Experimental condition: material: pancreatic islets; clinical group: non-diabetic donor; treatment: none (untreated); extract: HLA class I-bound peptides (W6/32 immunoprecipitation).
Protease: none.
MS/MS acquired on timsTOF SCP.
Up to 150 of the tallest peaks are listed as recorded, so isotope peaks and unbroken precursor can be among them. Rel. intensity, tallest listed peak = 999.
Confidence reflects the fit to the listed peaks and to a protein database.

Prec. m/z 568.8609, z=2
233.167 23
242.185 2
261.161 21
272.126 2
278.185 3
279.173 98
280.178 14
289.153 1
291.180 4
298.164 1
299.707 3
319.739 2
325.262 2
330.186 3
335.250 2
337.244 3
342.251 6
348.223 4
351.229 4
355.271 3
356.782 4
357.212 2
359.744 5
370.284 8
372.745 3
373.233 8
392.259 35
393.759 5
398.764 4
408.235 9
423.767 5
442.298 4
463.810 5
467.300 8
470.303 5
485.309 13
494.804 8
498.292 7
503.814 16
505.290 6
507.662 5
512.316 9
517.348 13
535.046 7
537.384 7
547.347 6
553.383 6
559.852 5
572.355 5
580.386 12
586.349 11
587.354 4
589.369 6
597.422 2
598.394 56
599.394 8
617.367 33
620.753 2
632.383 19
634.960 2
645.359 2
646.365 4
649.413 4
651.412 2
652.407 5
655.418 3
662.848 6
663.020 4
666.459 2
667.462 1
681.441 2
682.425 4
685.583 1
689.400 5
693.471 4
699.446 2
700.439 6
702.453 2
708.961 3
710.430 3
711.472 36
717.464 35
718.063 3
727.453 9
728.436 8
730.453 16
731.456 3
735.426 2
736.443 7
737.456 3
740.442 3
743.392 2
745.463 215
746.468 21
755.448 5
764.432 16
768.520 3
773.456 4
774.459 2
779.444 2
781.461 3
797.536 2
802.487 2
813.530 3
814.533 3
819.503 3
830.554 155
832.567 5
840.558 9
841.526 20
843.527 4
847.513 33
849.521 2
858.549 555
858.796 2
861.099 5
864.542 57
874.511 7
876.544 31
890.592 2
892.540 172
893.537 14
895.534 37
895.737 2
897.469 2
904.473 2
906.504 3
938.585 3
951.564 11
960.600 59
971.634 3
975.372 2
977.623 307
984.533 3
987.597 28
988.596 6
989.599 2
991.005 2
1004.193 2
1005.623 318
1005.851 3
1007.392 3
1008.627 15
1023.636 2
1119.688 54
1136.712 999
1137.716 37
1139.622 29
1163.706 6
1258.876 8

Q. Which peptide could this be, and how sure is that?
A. KLKDIFLFI
Confidence: 0.99

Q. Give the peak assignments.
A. b2 = 242.185, y2-H2O = 261.161, y2 = 279.173, y2 13C = 280.178, b5^2 = 299.707, LKD internal = 357.212, b3 = 370.284, b6^2 = 373.233, y3 = 392.259, FLF internal = 408.235, b4-H2O = 467.300, LKDI internal = 470.303, b4 = 485.309, b8-NH3^2 = 494.804, p-H2O^2 = 559.852, b5-H2O = 580.386, b5 = 598.394, b5 13C = 599.394, y5 = 652.407, a6 = 717.464, b6-H2O = 727.453, b6-NH3 = 728.436, b6 = 745.463, b6 13C = 746.468, a7 = 830.554, b7-H2O = 840.558, b7-NH3 = 841.526, b7 = 858.549, y7 = 895.534, a8 = 977.623, b8-H2O = 987.597, b8-H2O 13C = 988.596, b8-H2O 13C2 = 989.599, b8 = 1005.623, y8 = 1008.627, p = 1136.712, p 13C = 1137.716

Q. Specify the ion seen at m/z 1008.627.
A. The annotation at m/z 1008.627 is y8, which stands for the last 8 residues (LKDIFLFI), charge 1+.

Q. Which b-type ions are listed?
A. b2, b3, b4, b5, b6, b7 and b8.

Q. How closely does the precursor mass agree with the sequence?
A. The calculated value is m/z 568.8575, and the resulting error is +5.9 ppm.

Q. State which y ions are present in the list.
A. y2, y3, y5, y7 and y8.